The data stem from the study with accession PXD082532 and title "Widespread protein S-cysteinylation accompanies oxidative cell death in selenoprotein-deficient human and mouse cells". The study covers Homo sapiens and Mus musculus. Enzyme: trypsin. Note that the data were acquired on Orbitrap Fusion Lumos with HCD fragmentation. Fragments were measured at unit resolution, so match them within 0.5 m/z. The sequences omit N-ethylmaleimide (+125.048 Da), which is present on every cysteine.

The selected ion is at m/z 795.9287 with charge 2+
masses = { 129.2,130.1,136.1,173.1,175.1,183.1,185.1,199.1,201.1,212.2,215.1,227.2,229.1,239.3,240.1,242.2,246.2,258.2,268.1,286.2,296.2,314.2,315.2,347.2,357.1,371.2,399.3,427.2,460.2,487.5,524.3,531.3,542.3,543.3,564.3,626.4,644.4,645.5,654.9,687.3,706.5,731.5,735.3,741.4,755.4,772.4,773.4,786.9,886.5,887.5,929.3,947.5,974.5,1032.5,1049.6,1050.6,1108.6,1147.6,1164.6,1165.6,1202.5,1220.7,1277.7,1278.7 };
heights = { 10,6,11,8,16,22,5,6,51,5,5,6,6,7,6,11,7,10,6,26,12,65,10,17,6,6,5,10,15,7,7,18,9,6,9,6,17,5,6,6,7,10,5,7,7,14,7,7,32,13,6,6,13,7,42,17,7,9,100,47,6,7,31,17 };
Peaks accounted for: immonium Y (136.1) | a2 (173.1) | y1 (175.1) | b2-H2O (183.1) | b2 (201.1) | y2-NH3 (229.1) | y2 (246.2) | a3 (286.2) | b3-H2O (296.2) | b3 (314.2) | y3 (347.2) | a4 (399.3) | b4 (427.2) | y4 (460.2) | b5-H2O (524.3) | y5 (531.3) | b5 (542.3) | y6-H2O (626.4) | y6 (644.4) | y6 M+1 (645.5) | b6-H2O (687.3) | y7-NH3 (755.4) | y7 (772.4) | y7 M+1 (773.4) | precursor-H2O(2+) (786.9) | y8 (886.5) | y8 M+1 (887.5) | b8 (947.5) | y9 (1049.6) | y9 M+1 (1050.6) | y10-NH3 (1147.6) | y10 (1164.6) | y10 M+1 (1165.6) | y11 (1277.7) | y11 M+1 (1278.7)
Assignment: (ac)-TGLIDYNQLALTAR
Certainty: likely
Measured neutral mass: 1589.843 Da